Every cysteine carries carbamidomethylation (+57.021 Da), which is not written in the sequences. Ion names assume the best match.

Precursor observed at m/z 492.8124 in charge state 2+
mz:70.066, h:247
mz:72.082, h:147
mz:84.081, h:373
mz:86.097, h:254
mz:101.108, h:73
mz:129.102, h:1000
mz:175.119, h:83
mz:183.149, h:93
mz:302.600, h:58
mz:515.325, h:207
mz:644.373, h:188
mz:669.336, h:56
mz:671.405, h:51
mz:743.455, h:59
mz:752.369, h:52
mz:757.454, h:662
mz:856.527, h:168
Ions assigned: y1 +R 175.119, y5 515.325, y6 +E 644.373, y7 +I 757.454, y8 +V 856.527, a1 101.108, imm. V 72.082, imm. K-NH3 84.081, imm. L/I 86.097
Possible identities:
  KVIEAVLGR [99%]
Monoisotopic mass: 983.6128 Da
Neutral mass: 983.610 Da

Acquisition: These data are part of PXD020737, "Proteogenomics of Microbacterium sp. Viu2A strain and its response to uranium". Species: Microbacterium sp. Shotgun proteomics of the bacterium Microbacterium sp. Viu2A exposed to 10 µM uranyl nitrate versus an unexposed control. Cells were sampled 30 min, 4 h and 24 h after exposure, and proteins were identified against a database derived from the strain's complete genome. The protease here was trypsin. Instrument of acquisition: Q Exactive HF.